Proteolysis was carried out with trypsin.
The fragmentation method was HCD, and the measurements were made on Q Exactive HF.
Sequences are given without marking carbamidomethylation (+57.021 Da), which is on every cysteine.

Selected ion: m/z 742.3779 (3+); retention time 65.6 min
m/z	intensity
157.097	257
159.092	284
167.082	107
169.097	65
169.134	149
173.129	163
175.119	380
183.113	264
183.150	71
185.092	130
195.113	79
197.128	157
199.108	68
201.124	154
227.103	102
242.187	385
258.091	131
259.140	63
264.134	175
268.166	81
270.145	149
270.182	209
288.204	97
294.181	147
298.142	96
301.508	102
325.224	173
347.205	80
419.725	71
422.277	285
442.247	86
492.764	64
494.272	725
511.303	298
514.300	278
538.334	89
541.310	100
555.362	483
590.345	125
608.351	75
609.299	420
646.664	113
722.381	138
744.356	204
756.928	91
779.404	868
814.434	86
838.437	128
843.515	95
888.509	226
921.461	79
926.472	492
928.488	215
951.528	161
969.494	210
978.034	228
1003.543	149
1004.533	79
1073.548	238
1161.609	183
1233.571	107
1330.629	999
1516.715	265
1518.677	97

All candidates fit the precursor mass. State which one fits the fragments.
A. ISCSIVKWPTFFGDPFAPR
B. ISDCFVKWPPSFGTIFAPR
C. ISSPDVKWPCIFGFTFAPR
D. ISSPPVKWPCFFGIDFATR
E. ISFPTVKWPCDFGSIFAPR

D fits best. Count the b and y ions that match: 2 for A, 2 for B, 3 for C, 13 for D and 2 for E.

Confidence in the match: 0.99
Peak assignments: internal-SP-CO 157.097; imm W 159.092; internal-SP-H2O 167.082; internal-PV-CO 169.134; a2+ 173.129; y1+ 175.119; b2-H2O+ 183.113; internal-SP 185.092; internal-PP 195.113; internal-PV 197.128; b2+ 201.124; internal-PC 258.091; y2-NH3+ 259.140; b3-H2O+ 270.145; internal-PPV 294.181; internal-PVK 325.224; y3+ 347.205; internal-PPVK 422.277; y4+ 494.272; internal-PVKW 511.303; y5+ 609.299; y16+++ 646.664; y6+ 722.381; y7+ 779.404; y8+ 926.472; y16++ 969.494; y9+ 1073.548; y10+ 1233.571; y11+ 1330.629; y12+ 1516.715